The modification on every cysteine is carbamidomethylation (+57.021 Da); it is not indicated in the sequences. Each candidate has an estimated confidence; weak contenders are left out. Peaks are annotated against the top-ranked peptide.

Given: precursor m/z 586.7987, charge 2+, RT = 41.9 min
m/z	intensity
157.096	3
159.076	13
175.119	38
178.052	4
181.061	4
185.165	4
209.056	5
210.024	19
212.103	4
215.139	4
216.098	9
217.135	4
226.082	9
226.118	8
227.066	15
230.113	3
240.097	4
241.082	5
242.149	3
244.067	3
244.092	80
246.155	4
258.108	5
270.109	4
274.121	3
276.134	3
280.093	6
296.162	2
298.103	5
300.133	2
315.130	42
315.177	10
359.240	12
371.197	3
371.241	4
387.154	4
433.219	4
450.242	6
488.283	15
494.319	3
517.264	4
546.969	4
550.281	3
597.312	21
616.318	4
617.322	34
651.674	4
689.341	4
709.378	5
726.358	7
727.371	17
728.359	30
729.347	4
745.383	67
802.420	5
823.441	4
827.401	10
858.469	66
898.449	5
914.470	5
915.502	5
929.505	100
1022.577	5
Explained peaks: 929.505 -> y8; 244.092 -> b2; 745.383 -> y6; 858.469 -> y7; 315.130 -> b3; 175.119 -> y1; 617.322 -> y5; 728.359 -> y6-NH3; 727.371 -> y6-H2O; 488.283 -> y4; 227.066 -> b2-NH3; 359.240 -> y3; 226.082 -> b2-H2O; 216.098 -> a2; 258.108 -> int QE; 298.103 -> b3-NH3; 246.155 -> y2; 387.154 -> int QEE; 240.097 -> int QE-H2O; 242.149 -> int LQ
Shortlist:
#1 DQALQEELAR (confidence 99%)
Modifications: none; Chemical formula: C48H81N15O19; Monoisotopic mass: 1171.5833 Da; Mass error: -0.4 ppm; Matched intensity: 70%; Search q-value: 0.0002; Neutral mass: 1171.583 Da; Stretches of unproven order: D1-Q2
Likely also present: SAAPPGADKKAEAGAGAATEFQFR [z=4] - 159.076 -> b2; 230.113 -> b3; 450.242 -> y3; 597.312 -> y4; 726.358 -> y5; 827.401 -> y6

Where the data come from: Sample conditions: organism: Carassius carassius. The sample was digested using trypsin. MS used: Q Exactive.